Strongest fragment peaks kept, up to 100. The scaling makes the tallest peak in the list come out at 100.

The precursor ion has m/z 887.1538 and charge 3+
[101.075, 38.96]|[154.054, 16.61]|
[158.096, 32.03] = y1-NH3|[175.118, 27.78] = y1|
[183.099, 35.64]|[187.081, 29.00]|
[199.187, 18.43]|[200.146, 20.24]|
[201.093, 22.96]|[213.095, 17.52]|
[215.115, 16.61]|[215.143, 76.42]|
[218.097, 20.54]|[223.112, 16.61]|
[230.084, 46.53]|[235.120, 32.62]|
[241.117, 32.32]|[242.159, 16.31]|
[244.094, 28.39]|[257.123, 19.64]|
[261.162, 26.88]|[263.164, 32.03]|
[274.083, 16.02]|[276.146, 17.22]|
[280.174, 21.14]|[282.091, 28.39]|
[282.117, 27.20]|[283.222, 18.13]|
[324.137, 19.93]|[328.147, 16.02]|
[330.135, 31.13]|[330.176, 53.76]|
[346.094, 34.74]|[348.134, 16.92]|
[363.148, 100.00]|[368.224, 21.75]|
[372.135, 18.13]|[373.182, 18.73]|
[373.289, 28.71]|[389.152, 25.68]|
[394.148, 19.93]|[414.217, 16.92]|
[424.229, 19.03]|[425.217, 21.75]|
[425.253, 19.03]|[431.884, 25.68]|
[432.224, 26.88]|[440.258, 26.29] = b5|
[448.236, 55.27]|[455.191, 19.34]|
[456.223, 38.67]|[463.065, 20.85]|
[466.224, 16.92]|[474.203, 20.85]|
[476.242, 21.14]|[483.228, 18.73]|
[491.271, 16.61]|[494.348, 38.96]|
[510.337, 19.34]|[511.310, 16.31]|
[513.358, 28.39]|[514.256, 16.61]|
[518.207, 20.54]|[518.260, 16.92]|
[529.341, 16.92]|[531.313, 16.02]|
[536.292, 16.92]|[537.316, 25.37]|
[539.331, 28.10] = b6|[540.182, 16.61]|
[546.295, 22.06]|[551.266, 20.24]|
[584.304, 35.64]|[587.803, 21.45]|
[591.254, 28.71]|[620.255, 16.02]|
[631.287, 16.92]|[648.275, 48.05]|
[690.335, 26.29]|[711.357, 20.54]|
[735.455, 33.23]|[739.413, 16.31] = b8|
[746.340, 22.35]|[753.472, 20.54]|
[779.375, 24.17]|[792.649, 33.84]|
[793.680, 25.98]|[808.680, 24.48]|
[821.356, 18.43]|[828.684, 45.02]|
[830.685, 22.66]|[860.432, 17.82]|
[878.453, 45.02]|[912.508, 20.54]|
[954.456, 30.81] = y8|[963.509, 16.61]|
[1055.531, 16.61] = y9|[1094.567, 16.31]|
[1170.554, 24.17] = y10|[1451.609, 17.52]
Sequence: VPGSVVVTLPISVGALDTTSYEDALR
Reliability: 0.90
Mods: none
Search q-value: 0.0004
Observed mass: 2658.440 Da

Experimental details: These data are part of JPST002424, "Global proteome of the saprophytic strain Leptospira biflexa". The sample: organism: Leptospira biflexa; strain: serovar Patoc strain Patoc 1 (Paris); fraction: gel section 9. Protein digestion was performed with trypsin. The instrument in this experiment was Q Exactive.